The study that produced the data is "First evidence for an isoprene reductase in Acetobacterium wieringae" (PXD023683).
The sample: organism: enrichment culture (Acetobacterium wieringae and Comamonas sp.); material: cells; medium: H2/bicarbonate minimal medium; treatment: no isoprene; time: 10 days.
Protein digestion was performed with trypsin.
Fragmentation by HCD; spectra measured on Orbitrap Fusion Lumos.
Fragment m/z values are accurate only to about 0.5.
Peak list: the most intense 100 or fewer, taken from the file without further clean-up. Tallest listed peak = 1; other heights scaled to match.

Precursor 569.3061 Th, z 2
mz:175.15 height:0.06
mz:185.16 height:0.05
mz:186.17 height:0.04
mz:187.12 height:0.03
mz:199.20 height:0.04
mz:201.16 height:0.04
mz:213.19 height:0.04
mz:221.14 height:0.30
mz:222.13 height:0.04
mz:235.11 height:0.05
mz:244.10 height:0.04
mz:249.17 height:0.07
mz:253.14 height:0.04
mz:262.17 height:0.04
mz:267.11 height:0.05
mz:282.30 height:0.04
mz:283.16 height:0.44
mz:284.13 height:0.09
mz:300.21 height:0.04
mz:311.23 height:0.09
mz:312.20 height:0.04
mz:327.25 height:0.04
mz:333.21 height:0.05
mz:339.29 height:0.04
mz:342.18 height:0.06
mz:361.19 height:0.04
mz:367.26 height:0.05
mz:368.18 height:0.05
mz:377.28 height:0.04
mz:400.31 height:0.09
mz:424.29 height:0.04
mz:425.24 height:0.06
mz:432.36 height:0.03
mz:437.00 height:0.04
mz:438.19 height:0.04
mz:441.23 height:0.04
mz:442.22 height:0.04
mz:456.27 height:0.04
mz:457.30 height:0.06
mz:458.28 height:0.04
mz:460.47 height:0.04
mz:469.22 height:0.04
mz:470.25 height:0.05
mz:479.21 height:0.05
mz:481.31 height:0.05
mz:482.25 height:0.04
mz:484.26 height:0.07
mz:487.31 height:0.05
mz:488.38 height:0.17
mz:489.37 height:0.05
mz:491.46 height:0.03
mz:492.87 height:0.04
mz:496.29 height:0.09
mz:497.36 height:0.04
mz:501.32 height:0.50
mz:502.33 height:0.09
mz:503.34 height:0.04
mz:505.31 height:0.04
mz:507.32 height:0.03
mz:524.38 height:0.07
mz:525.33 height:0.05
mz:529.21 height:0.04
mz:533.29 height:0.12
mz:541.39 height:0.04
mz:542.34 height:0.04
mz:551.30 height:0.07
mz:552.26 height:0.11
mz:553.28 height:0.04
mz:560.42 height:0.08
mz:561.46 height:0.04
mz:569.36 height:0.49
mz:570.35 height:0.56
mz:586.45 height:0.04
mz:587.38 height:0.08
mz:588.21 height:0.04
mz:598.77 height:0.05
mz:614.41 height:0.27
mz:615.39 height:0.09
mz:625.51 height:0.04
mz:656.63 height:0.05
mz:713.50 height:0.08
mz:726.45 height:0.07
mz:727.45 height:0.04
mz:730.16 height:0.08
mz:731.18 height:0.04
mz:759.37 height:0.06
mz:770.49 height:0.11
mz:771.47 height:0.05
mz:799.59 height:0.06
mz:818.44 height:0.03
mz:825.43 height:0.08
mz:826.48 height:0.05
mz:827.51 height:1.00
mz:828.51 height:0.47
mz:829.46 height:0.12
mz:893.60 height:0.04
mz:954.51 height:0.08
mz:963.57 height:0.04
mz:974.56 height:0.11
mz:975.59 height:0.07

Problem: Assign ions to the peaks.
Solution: [(175.15, "y1 +R"), (501.32, "y4 +PTQ"), (614.41, "y5 +I"), (713.50, "y6 +V"), (770.49, "y7 +G"), (827.51, "y8 +G"), (974.56, "y9 +F"), (311.23, "b2 +YF"), (368.18, "b3 +G"), (425.24, "b4 +G"), (524.38, "b5 +V"), (963.57, "b9"), (484.26, "y4-NH3"), (283.16, "a2"), (496.29, "a5"), (502.33, "y4 iso1"), (615.39, "y5 iso1"), (771.47, "y7 iso1"), (828.51, "y8 iso1"), (975.59, "y9 iso1")]

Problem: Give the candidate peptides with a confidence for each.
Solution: YFGGVIPTQR
Assignment confidence: 0.99
Competing matches: none in contention